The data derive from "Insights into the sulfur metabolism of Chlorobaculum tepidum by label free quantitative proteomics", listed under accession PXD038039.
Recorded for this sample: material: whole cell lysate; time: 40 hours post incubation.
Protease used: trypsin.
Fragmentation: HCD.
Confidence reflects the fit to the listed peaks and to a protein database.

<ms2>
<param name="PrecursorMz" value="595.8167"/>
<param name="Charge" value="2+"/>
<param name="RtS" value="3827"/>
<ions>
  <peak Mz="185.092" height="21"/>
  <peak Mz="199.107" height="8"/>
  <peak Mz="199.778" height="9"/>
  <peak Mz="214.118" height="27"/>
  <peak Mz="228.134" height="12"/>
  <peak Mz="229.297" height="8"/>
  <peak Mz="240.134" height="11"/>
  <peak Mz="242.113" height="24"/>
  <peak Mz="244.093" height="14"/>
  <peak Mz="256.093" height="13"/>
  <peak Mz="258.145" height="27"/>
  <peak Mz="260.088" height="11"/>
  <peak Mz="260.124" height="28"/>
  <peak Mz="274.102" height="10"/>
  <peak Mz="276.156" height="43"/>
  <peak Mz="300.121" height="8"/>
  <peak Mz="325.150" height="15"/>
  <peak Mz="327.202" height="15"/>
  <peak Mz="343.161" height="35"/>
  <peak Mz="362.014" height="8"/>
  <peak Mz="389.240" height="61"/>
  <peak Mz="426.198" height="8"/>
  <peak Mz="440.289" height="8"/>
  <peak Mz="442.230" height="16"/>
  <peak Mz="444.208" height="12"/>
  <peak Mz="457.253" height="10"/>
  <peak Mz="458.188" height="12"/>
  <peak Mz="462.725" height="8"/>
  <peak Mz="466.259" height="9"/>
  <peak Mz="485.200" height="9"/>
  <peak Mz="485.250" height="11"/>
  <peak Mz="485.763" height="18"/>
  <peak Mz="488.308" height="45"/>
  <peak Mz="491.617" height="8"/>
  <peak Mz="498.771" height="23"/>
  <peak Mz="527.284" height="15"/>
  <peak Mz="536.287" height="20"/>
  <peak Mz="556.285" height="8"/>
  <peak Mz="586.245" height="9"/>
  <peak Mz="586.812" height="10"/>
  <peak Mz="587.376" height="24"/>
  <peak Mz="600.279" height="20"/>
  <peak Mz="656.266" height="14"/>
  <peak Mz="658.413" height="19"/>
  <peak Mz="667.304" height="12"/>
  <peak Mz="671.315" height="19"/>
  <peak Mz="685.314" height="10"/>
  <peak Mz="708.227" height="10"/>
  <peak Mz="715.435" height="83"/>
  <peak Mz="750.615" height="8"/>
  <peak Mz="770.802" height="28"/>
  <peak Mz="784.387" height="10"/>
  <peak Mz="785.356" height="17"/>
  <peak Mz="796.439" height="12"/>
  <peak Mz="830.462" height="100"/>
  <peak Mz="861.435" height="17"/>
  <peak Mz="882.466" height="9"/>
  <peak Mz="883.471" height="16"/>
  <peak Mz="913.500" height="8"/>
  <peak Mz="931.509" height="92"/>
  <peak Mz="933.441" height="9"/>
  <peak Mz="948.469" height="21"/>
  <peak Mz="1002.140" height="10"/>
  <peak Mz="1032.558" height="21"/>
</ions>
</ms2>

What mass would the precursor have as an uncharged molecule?
That works out to 1189.619 Da: (m/z − 1.00728) × 2.

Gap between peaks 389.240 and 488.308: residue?
The residue matching the gap of 99.068 is valine (V), residue mass 99.068.

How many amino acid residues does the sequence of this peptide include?
Number of residues: 12.

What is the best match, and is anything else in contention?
{"TGTTDGAVVLEK": "secure"}

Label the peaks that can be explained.
228.134 is int. GAV, 242.113 is b3-H2O+, 244.093 is int. DGA, 256.093 is int. TDG-H2O, 258.145 is y2-H2O+, 260.124 is b3+, 274.102 is int. TDG, 276.156 is y2+, 327.202 is int. GAVV, 343.161 is b4-H2O+, 389.240 is y3+, 457.253 is y9-H2O++, 458.188 is b5-H2O+, 466.259 is y9++, 488.308 is y4+, 536.287 is y11-H2O++, 586.245 is b7-H2O+, 586.812 is parent-H2O++, 587.376 is y5+, 658.413 is y6+, 685.314 is b8-H2O+, 715.435 is y7+, 784.387 is b9-H2O+, 830.462 is y8+, 913.500 is y9-H2O+, 931.509 is y9+, 1032.558 is y10+